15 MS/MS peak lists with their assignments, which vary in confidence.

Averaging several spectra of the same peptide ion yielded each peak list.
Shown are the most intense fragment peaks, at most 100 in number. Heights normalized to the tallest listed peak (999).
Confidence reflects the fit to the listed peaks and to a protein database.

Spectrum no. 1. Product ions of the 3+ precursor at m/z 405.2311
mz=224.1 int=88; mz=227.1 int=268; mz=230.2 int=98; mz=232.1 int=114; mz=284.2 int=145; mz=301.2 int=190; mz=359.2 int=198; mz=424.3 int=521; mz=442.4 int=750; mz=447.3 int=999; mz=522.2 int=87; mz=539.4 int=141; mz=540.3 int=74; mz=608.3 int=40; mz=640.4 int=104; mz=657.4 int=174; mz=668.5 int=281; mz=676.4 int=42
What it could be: {"KLLSPEVANDK": "90%"}
Peak identities:
  224.1 b2-H2O or y4(2+)
  359.2 y3-NH3
  424.3 b4-H2O
  442.4 b4
  447.3 y4
  539.4 b5
  657.4 y6-H2O
  668.5 b6

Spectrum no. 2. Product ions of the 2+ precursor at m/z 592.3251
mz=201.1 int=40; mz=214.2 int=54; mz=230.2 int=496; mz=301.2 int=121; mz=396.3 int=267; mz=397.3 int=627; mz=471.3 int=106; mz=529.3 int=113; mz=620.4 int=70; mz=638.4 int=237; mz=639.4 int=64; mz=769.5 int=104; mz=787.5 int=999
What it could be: {"Q[Gln->pyro-Glu]LATQLSGVQR": "60%"}
Peak identities:
  397.3 b4
  471.3 y9-H2O(2+)
  529.3 y5-NH3
  620.4 b6-H2O
  638.4 b6
  639.4 b6 M+1
  769.5 y7-H2O
  787.5 y7

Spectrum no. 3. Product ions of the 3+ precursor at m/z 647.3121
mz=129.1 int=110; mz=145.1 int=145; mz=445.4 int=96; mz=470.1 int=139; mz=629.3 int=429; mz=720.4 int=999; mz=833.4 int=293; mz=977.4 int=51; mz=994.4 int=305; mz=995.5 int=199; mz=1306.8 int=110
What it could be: {"ISWEEAYDIIATNMQR": "60%"}
Peak identities:
  720.4 y6
  833.4 y7
  977.4 b8-NH3
  994.4 b8
  995.5 b8 M+1

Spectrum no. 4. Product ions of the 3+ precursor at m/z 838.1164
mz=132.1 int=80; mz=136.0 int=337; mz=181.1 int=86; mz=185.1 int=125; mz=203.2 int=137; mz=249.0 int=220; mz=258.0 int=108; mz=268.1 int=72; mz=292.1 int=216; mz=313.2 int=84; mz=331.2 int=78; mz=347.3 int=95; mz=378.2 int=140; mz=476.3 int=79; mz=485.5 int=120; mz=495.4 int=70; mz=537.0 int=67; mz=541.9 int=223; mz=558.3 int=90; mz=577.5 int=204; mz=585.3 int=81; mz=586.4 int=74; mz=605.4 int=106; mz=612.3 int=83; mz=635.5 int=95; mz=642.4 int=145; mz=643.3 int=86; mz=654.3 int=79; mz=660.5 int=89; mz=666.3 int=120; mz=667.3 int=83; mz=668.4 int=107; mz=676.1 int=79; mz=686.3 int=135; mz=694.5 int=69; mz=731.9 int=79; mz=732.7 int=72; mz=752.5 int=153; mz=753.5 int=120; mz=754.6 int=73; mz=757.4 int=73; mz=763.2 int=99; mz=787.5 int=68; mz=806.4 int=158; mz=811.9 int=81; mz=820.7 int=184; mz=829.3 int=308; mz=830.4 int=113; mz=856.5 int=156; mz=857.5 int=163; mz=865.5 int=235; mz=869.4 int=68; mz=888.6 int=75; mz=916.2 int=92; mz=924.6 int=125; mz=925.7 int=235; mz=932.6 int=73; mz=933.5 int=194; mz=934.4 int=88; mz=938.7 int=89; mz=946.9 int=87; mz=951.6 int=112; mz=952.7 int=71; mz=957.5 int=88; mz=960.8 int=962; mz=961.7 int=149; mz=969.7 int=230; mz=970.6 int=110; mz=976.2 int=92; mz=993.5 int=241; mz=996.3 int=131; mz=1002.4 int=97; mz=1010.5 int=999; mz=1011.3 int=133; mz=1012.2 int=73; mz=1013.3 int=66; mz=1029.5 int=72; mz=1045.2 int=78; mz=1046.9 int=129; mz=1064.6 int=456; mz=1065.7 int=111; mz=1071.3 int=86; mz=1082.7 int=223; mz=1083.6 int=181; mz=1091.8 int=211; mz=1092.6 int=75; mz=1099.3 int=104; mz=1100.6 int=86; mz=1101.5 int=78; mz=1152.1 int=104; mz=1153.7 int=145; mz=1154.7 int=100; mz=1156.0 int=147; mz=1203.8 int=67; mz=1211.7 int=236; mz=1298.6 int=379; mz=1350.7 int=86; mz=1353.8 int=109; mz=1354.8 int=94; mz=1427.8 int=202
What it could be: {"ASVYHQAVILALSPFHNAVYQAL": "99%"}
Peak identities:
  132.1 y1
  136.0 imm(Y)
  185.1 y2-H2O
  203.2 y2
  313.2 y3-H2O
  331.2 y3
  476.3 y4-H2O
  485.5 b9(2+)
  541.9 b10(2+)
  558.3 b5
  577.5 b11(2+)
  686.3 b6
  757.4 b7
  829.3 y15(2+)
  856.5 b8
  916.2 b17-H2O(2+)
  951.6 b9-H2O or b18-H2O(2+)
  960.8 b18(2+)
  969.7 b9
  970.6 b9 M+1
  1010.5 b19(2+)
  1046.9 y19(2+)
  1064.6 b10-H2O
  1065.7 b10-H2O M+1
  1082.7 b10
  1083.6 b10 M+1
  1091.8 b20(2+)
  1153.7 b11
  1154.7 b11 M+1
  1156.0 b21(2+)
  1353.8 b13
  1354.8 b13 M+1

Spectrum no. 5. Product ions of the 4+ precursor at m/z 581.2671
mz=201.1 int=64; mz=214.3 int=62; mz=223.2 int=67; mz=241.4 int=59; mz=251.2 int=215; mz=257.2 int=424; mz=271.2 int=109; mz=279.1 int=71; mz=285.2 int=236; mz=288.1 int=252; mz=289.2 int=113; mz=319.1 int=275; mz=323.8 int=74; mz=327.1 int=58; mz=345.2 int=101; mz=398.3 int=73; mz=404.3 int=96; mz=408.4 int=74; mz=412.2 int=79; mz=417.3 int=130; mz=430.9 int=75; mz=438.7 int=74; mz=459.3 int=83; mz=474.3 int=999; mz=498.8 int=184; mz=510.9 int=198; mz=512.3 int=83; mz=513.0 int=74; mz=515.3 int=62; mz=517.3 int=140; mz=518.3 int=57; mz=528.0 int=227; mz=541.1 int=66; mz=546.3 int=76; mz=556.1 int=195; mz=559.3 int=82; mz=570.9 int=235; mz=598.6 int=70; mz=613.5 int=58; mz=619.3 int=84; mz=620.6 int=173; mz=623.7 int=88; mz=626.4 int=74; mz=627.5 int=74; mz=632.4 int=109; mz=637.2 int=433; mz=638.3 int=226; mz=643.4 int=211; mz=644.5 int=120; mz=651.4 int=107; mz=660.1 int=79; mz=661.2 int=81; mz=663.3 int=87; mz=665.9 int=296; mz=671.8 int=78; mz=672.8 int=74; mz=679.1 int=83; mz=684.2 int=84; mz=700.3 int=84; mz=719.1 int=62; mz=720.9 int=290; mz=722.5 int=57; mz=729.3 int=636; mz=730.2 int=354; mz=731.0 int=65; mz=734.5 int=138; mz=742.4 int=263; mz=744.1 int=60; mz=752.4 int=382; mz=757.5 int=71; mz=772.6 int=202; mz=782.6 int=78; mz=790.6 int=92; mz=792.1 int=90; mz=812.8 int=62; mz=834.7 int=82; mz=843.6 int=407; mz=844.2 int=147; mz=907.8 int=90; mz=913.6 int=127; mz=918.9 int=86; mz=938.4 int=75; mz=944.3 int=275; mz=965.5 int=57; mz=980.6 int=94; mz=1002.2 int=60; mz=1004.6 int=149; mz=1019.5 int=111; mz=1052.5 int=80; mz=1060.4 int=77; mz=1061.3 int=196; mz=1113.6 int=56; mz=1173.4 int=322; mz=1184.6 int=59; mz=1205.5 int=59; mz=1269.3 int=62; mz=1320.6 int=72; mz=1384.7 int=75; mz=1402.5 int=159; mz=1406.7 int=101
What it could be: {"HFLNMVC[Carbamidomethyl]THMADLDYGELR": "99%"}
Peak identities:
  257.2 a2
  271.2 y2-NH3
  285.2 b2
  288.1 y2
  398.3 b3
  417.3 y3
  474.3 y4
  512.3 b4
  517.3 y9-H2O(2+)
  570.9 b9(2+)
  619.3 y5-H2O
  626.4 b5-NH3
  637.2 y5
  638.3 y5 M+1
  643.4 b5
  651.4 y11-H2O(2+)
  671.8 b11(2+)
  729.3 b12(2+) or y18(3+)
  742.4 b6
  752.4 y6
  843.6 b14(2+)
  980.6 y8
  1019.5 y17(2+)

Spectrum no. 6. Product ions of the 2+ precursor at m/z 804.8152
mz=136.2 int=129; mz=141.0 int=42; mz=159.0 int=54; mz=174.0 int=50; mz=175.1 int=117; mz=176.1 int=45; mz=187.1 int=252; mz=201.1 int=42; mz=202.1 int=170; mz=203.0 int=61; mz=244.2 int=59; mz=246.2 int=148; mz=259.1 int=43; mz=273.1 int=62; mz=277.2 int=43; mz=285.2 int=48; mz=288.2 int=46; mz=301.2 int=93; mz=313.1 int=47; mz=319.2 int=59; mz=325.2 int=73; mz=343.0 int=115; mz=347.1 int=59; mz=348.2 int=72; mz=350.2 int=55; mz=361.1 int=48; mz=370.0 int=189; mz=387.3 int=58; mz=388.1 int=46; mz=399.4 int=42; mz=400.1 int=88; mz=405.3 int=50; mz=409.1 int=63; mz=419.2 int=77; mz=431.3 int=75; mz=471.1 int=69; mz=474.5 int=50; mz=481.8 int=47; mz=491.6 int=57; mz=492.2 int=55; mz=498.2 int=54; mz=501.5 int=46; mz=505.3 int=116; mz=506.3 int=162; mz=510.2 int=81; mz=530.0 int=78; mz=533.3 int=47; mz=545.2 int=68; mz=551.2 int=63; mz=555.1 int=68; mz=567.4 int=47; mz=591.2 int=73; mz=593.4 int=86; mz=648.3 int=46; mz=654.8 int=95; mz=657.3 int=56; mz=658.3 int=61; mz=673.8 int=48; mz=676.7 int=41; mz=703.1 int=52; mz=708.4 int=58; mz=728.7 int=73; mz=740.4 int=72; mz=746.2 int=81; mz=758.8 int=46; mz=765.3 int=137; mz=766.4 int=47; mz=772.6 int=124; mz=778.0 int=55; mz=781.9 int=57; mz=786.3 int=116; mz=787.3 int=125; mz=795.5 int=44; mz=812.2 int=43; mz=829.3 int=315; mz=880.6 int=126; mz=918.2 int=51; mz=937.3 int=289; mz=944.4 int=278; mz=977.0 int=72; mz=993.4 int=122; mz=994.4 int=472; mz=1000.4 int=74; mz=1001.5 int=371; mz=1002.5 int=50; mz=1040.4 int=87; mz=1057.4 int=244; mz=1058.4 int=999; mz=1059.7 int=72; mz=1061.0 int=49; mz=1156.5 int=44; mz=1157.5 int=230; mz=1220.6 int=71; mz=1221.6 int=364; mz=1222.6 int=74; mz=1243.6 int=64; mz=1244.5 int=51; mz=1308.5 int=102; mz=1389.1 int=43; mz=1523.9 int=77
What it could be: {"GENSYGGN[Deamidated]GDM[Oxidation]TYAR": "99%"}
Peak identities:
  136.2 imm(Y)
  175.1 y1
  187.1 b2
  246.2 y2
  273.1 a3
  301.2 b3
  370.0 b4-H2O
  388.1 b4
  510.2 y4
  533.3 b5-H2O
  551.2 b5
  591.2 b6-NH3
  648.3 b7-NH3
  654.8 y12(2+)
  657.3 y5
  829.3 y7
  944.4 y8
  1001.5 y9
  1002.5 y9 M+1
  1040.4 y10-H2O
  1058.4 y10
  1221.6 y11
  1222.6 y11 M+1
  1308.5 y12

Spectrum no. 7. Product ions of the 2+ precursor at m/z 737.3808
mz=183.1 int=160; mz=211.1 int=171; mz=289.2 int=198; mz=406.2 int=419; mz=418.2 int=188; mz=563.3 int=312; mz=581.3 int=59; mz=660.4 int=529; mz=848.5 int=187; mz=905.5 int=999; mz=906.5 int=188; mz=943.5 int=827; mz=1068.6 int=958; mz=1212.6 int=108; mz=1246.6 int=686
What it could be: {"LNDTSIGIELENR": "90%"}
Peak identities:
  211.1 b2-NH3
  289.2 y2
  418.2 y3
  660.4 y5
  943.5 y8
  1246.6 y11

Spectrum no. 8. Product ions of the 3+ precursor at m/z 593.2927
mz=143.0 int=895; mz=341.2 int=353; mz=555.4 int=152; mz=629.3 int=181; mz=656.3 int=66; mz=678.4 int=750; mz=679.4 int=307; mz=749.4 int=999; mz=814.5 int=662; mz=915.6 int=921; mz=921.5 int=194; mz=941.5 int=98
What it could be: {"AVSQQDLDTAATEMAVK": "90%"}
Peak identities:
  143.0 a2
  629.3 b6
  678.4 y6
  679.4 y6 M+1
  749.4 y7
  921.5 y9
  941.5 b9-NH3

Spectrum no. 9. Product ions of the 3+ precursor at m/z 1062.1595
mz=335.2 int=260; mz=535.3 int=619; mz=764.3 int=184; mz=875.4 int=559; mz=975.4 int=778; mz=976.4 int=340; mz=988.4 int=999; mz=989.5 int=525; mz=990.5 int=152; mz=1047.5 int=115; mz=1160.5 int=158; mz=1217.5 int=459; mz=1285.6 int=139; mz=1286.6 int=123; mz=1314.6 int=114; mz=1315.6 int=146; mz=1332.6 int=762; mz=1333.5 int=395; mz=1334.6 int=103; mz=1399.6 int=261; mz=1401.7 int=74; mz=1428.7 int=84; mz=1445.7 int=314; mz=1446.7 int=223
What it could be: {"NFFDHVDIPAENINLLN[Deamidated]GNAPDIDAEC[Carbamidomethyl]R": "90%"}
Peak identities:
  335.2 y2
  535.3 y4
  875.4 b7
  975.4 y8
  976.4 y8 M+1
  988.4 b8
  989.5 b8 M+1
  1160.5 y10
  1217.5 y11
  1285.6 b11
  1286.6 b11 M+1
  1314.6 y12-H2O
  1315.6 y12-NH3
  1332.6 y12
  1333.5 y12 M+1
  1399.6 b12
  1428.7 y13-NH3
  1445.7 y13
  1446.7 y13 M+1

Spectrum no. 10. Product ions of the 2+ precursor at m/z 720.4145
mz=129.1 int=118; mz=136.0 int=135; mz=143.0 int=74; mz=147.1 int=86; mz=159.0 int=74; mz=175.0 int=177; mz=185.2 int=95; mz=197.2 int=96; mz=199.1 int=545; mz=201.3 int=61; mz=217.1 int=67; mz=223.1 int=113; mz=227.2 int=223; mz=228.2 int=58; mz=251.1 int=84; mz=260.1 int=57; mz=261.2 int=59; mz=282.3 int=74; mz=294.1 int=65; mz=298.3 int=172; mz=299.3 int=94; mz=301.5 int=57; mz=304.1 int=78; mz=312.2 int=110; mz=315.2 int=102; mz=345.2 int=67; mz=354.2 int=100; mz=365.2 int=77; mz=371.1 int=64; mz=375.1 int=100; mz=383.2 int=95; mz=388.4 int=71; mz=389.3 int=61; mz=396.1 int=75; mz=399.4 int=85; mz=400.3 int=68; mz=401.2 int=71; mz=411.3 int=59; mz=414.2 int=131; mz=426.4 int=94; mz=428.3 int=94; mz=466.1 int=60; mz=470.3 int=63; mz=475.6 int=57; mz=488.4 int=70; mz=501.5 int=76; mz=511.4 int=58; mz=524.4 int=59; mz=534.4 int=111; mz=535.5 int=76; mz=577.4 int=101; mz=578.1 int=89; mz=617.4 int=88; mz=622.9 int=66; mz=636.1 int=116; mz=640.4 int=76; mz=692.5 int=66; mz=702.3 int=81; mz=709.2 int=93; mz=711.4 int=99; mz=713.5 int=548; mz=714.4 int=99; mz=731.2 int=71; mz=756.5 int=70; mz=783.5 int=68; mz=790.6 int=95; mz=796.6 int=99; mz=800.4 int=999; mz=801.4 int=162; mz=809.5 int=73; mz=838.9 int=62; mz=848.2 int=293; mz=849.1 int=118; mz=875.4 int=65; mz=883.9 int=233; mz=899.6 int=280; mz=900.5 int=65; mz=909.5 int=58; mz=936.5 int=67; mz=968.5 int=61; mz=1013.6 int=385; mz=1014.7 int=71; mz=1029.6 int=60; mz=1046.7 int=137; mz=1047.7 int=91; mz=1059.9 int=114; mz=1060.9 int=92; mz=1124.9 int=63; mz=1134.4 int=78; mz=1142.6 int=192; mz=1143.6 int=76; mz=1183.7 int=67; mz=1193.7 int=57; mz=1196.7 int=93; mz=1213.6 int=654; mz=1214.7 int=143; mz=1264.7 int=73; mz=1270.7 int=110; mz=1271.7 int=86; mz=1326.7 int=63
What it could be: {"LIAENVSPQSLLR": "99%"}
Peak identities:
  175.0 y1
  199.1 a2
  227.2 b2
  298.3 b3
  401.2 y3
  470.3 y4-H2O
  488.4 y4
  524.4 b5-NH3
  640.4 b6
  711.4 precursor-H2O(2+)
  713.5 y6
  714.4 y6 M+1
  783.5 y7-NH3
  800.4 y7
  801.4 y7 M+1
  899.6 y8
  900.5 y8 M+1
  1013.6 y9
  1014.7 y9 M+1
  1142.6 y10
  1143.6 y10 M+1
  1213.6 y11
  1214.7 y11 M+1
  1326.7 y12

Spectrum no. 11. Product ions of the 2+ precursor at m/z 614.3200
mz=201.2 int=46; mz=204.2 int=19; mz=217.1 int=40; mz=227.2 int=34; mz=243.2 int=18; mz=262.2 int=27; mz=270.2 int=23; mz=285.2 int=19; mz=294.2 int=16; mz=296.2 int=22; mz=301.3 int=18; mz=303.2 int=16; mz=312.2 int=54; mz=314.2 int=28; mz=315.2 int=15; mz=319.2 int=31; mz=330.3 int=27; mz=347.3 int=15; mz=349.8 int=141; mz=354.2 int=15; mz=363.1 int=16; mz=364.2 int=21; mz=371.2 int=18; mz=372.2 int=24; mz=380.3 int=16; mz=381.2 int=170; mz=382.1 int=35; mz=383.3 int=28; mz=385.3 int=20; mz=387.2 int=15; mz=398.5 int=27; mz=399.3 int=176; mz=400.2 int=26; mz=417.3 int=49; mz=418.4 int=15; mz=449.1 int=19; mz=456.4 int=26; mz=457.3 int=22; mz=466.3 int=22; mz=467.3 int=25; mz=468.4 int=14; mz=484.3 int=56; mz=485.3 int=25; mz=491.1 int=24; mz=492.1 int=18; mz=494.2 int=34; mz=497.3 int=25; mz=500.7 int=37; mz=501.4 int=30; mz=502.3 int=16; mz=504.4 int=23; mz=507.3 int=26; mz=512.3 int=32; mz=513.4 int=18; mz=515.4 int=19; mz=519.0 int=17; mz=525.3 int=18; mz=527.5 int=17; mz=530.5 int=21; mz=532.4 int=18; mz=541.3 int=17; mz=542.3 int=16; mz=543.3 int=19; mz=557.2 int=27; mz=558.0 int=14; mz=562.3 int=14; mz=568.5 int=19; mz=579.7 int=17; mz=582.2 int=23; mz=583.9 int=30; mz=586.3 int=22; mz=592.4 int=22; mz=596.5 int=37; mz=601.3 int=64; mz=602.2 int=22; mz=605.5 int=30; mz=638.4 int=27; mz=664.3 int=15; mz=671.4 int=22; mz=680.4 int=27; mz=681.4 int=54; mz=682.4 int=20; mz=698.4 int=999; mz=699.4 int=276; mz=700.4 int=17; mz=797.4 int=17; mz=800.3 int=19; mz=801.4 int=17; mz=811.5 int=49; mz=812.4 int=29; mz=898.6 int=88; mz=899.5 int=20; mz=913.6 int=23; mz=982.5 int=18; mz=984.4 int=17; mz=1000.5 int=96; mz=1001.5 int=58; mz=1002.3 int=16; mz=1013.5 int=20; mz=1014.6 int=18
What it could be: {"ESLSIPPSNQR": "99%"}
Peak identities:
  217.1 b2
  312.2 b3-H2O
  330.3 b3
  349.8 y6(2+)
  399.3 b4-H2O or y3-H2O
  504.4 y4
  512.3 b5-H2O
  601.3 y5
  602.2 y5 M+1
  680.4 y6-H2O
  681.4 y6-NH3
  682.4 y6-NH3 M+1
  698.4 y6
  699.4 y6 M+1
  898.6 y8
  899.5 y8 M+1

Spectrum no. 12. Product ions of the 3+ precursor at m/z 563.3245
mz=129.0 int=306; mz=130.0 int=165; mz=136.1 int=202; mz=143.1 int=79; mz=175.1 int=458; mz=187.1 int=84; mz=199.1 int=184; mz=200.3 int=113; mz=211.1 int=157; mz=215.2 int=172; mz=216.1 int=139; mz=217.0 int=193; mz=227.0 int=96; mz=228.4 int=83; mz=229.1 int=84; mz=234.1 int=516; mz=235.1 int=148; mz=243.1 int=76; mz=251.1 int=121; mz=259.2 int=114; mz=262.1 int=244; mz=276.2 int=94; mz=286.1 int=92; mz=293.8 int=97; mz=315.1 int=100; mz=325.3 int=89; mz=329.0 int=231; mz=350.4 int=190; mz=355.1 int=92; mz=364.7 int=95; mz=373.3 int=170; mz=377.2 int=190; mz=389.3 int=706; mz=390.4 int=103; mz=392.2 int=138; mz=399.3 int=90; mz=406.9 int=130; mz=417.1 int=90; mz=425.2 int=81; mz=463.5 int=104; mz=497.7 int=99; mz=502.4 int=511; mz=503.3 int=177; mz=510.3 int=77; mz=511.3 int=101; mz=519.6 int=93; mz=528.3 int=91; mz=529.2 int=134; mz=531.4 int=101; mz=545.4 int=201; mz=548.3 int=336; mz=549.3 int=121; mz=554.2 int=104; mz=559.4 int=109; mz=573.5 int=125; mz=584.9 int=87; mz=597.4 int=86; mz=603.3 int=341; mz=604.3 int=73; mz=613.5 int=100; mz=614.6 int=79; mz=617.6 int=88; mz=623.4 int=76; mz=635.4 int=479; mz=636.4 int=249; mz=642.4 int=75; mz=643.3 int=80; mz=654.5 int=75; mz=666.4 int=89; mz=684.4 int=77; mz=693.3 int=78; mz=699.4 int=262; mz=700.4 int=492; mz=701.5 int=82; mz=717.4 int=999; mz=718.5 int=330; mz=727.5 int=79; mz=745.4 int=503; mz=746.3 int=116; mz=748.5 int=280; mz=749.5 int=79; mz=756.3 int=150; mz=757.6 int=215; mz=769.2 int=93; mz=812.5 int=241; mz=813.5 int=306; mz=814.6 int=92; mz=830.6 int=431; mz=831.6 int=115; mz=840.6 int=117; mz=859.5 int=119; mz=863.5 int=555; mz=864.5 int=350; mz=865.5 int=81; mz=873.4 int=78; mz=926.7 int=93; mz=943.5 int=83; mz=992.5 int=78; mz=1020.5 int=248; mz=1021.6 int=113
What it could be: {"AKEISSELLNTILTR": "99%"}
Peak identities:
  175.1 y1
  259.2 y2-NH3
  276.2 y2
  329.0 b3
  373.3 b7(2+)
  389.3 y3
  390.4 y3 M+1
  502.4 y4
  503.3 y4 M+1
  511.3 b5-H2O
  529.2 b5
  603.3 y5
  604.3 y5 M+1
  699.4 y6-H2O
  717.4 y6
  718.5 y6 M+1
  727.5 b7-H2O
  745.4 b7 or y13(2+)
  757.6 b14(2+)
  830.6 y7
  831.6 y7 M+1
  943.5 y8

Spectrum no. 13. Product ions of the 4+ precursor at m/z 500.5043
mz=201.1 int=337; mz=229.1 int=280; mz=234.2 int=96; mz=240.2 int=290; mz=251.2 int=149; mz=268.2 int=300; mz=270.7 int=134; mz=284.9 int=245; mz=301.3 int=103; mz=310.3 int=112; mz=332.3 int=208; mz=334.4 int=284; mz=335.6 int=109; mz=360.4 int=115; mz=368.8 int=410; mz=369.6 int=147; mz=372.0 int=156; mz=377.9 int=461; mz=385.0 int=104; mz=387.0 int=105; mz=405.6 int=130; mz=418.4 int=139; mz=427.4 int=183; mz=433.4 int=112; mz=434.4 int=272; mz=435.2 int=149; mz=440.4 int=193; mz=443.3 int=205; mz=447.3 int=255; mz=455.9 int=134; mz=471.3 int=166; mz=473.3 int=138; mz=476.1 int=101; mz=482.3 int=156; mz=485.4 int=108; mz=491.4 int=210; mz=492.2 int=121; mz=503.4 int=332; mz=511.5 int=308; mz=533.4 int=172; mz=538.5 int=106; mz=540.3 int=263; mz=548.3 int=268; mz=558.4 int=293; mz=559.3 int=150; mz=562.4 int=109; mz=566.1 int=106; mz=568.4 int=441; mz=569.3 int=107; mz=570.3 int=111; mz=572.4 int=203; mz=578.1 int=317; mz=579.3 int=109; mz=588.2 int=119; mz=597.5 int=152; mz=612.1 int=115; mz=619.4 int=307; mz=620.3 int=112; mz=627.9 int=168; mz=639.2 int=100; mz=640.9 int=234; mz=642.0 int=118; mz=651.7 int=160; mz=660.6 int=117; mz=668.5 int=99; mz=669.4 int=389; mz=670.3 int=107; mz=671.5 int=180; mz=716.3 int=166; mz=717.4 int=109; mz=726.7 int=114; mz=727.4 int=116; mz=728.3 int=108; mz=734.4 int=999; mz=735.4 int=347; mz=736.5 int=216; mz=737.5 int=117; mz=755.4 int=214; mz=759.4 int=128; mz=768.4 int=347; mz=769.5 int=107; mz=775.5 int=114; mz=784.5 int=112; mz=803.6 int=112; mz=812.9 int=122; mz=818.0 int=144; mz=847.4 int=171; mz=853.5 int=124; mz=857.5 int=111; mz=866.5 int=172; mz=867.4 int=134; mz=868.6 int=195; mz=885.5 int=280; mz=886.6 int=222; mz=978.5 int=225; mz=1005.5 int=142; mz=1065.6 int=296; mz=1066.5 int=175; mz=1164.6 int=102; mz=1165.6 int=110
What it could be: {"APVPVYAHVSMIN[Deamidated]GDDGKK": "99%"}
Peak identities:
  240.2 a3
  268.2 b3
  332.3 y3
  418.4 b8(2+)
  447.3 y4
  511.5 b10(2+)
  533.4 y10(2+)
  562.4 y5
  578.1 y16(3+)
  619.4 y6
  620.3 y6 M+1
  651.7 y12(2+)
  734.4 y7
  735.4 y7 M+1
  768.4 y14(2+)
  818.0 y15(2+)
  847.4 y8
  866.5 y16(2+)
  978.5 y9
  1065.6 y10
  1066.5 y10 M+1
  1164.6 y11

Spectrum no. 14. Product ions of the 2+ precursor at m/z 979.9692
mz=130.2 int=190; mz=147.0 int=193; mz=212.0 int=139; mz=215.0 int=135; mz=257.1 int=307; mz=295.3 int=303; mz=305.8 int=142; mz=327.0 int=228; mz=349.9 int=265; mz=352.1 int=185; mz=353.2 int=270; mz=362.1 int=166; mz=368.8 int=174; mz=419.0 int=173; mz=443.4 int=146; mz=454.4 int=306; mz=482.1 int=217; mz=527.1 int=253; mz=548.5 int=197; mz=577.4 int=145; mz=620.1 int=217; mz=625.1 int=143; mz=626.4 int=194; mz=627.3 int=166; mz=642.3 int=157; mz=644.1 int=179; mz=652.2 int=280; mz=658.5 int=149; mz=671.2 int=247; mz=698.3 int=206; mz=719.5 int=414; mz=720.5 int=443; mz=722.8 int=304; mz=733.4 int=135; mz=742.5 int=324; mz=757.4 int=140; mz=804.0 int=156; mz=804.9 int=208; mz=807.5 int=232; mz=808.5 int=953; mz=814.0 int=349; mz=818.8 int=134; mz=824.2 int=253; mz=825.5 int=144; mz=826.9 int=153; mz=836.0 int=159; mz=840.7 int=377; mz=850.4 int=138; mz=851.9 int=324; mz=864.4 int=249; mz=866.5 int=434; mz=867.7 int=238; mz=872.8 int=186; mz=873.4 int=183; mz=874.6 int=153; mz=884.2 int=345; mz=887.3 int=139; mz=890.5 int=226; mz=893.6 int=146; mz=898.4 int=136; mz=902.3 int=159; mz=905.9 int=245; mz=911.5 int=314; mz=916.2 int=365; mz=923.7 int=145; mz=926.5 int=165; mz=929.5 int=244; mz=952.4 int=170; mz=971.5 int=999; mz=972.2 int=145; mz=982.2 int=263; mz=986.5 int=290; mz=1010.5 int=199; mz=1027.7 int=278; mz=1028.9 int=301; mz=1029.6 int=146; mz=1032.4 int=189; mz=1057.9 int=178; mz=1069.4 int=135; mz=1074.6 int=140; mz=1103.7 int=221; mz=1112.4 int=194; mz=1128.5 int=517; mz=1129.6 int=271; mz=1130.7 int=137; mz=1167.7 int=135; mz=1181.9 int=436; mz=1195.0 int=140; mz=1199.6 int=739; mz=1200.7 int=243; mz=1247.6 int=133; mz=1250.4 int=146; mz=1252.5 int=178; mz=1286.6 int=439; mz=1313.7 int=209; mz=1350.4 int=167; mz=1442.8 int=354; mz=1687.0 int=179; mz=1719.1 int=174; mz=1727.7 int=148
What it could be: {"EMKEELAAALMDSHQQK": "99%"}
Peak identities:
  147.0 y1
  257.1 y2-H2O
  742.5 y6
  873.4 y7
  902.3 b8
  986.5 y8
  1128.5 y10
  1129.6 y10 M+1
  1199.6 y11
  1200.7 y11 M+1

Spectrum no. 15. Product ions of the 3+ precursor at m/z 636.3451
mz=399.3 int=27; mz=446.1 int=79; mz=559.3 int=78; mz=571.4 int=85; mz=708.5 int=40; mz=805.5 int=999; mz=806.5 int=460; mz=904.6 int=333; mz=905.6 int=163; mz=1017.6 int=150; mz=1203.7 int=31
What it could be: {"EMLASGDWIVPHLLGLR": "90%"}
Peak identities:
  446.1 b8(2+)
  571.4 y5
  708.5 y6
  805.5 y7
  806.5 y7 M+1
  904.6 y8
  905.6 y8 M+1
  1017.6 y9
  1203.7 y10

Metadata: Material from Escherichia coli was analysed. MS2 fragmentation method: HCD. Fragment m/z values are accurate only to about 0.5.